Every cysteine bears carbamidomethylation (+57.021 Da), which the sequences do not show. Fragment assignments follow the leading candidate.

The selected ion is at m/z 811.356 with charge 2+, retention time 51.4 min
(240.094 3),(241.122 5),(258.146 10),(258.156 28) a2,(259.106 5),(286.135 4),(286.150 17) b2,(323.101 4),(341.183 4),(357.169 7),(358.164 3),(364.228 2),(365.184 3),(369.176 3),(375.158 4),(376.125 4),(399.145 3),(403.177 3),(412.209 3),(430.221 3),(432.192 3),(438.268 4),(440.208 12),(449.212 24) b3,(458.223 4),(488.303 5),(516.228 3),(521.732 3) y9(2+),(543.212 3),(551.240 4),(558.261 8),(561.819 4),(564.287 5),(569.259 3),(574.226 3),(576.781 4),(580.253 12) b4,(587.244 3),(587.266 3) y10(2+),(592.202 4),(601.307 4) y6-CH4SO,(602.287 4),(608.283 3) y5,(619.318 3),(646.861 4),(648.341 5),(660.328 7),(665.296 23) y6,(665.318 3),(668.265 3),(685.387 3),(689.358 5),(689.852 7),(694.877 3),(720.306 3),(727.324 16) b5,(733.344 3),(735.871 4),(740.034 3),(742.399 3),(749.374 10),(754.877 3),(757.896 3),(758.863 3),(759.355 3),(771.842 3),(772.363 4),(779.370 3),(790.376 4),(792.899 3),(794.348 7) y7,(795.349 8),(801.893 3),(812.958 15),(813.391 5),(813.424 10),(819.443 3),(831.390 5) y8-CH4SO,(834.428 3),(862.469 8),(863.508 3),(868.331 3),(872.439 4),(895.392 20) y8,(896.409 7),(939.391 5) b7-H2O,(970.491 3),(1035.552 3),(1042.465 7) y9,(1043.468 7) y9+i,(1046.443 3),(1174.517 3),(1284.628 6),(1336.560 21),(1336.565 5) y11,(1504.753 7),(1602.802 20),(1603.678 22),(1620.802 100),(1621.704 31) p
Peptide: WVYMFTEGNATM(ox)R
Confidence in the match: almost certain, 99%
Close rivals: nothing close
Modifications: oxidation on M12
Bonds covered: 7 of 12
Probable co-eluting peptide: VGEATETALTCLVEK (2+, m/z 810.91): b5 458.223, y4 488.303, y5 648.341, y7 862.469, b9 872.439

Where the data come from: The digest was prepared with trypsin.